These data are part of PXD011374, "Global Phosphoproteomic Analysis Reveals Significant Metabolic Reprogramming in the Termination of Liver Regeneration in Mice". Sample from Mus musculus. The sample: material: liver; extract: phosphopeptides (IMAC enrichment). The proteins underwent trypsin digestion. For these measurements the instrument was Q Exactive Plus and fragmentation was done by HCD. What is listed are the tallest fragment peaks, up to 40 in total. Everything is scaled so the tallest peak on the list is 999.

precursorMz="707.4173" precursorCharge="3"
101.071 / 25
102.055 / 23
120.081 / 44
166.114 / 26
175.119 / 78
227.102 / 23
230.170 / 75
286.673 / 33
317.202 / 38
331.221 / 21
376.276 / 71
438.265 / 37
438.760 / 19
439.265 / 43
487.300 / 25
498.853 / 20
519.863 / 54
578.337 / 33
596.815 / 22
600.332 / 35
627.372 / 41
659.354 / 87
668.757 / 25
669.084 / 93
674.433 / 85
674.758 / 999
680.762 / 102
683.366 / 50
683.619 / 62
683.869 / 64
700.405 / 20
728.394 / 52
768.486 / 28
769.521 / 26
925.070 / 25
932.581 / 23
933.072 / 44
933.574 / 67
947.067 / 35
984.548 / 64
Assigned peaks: Q immonium at 101.071; E immonium at 102.055; y1 at 175.119; whole tag at 230.170; y4 at 487.300; b5-98^2+ at 519.863; y11^2+ at 627.372; precursor-98^3+ at 674.758; b10-98^2+ at 768.486; b3-98 at 769.521; y9 at 984.548
ID: [TMT6plex]-K[TMT6plex]LS[Phospho]LRPTVAELQAR
Estimated confidence: strong, 90%
Lower-ranked matches: none
PTMs: a TMT 6/10/11-plex tag on the N-terminus, a TMT 6/10/11-plex tag on K1 and phosphorylation on S3 | Theoretical neutral mass: 2119.2284 Da | Mass error: +0.8 ppm | Bonds covered: 4 of 13 | Organism: Mus musculus